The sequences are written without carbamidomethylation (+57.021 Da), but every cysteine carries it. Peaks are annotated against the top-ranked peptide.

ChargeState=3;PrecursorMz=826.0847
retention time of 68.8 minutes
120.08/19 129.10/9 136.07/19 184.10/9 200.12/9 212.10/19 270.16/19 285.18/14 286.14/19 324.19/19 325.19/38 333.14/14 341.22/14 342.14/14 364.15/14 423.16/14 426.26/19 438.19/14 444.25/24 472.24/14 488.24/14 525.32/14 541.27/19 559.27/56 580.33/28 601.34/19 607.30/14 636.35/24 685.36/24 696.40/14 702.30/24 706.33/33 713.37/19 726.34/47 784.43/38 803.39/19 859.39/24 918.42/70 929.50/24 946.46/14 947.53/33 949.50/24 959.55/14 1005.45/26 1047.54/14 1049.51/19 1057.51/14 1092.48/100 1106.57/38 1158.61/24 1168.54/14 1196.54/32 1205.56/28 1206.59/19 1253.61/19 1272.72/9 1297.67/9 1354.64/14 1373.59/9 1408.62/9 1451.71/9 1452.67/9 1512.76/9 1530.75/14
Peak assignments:
ion	m/z
y10	1092.48
y8	918.42
y5	559.27
int(PNL)	325.19
b7	784.43
y6	706.33
y11	1205.56
y9	1005.45
b6	685.36
b8-H2O	929.50
b10	1158.61
y5-H2O	541.27
imm F	120.08
imm Y	136.07
b3-NH3	324.19
b3	341.22
y1-H2O	129.10
Best candidate: QVLALCVYPNLLSSPDFPEDAK (prob. 90%)
Mods: only the fixed ones | Monoisotopic mass: 2475.2356 Da | Explained intensity: 40% | Cleavages seen: 10 of 21

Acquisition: Proteins were proteolysed with trypsin.